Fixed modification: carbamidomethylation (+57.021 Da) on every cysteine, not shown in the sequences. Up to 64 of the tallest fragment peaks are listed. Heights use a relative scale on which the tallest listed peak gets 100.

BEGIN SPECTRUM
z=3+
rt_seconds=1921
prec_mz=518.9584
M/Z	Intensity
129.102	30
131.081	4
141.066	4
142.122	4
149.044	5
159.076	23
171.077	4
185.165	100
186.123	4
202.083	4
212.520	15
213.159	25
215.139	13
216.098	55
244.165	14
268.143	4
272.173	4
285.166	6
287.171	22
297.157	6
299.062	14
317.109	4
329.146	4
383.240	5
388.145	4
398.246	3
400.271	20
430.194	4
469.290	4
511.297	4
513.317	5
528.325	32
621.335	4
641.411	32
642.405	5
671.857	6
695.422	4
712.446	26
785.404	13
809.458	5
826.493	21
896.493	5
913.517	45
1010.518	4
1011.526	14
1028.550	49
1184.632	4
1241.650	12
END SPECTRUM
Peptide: VLTGGVDSNALQRPK
Posterior probability: 0.99
PTMs: none
Chemical formula: C66H115N21O22
Precursor error: +0.5 ppm
Explained intensity: 84%
Bonds covered: 11 of 14
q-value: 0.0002
Neutral mass: 1553.853 Da
Stretches of unproven order: V1-L2, G5-V6, P14-K15
Explained peaks: 129.102: y(1)-H2O, 131.081: int TG-CO, 141.066: int TG-H2O, 159.076: int TG, 185.165: a(2), 202.083: int SN, 213.159: b(2), 215.139: int LT, 216.098: int TGG, 244.165: y(2), 285.166: int QR, 317.109: int DSN, 329.146: int GGVD, 383.240: y(3)-NH3, 388.145: int DSNA, 400.271: y(3), 469.290: int ALQR, 511.297: y(4)-NH3, 528.325: y(4), 621.335: y(12)++, 641.411: y(5), 671.857: y(13)++, 695.422: y(6)-NH3, 712.446: y(6), 809.458: y(7)-NH3, 826.493: y(7), 896.493: y(8)-NH3, 913.517: y(8), 1010.518: b(11)-NH3, 1011.526: y(9)-NH3, 1028.550: y(9), 1184.632: y(11), 1241.650: y(12)

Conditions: The sample derives from Hyphomicrobium sp. MC8b. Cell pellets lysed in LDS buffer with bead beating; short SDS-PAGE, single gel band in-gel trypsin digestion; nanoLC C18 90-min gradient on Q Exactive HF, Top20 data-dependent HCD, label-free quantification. Conditions of this sample: strain: MC8b; material: cells; medium: mineral minimal medium; time: exponential phase; genome: PRJEB40967. Peptides were produced with trypsin as the protease. Data were collected on Q Exactive HF.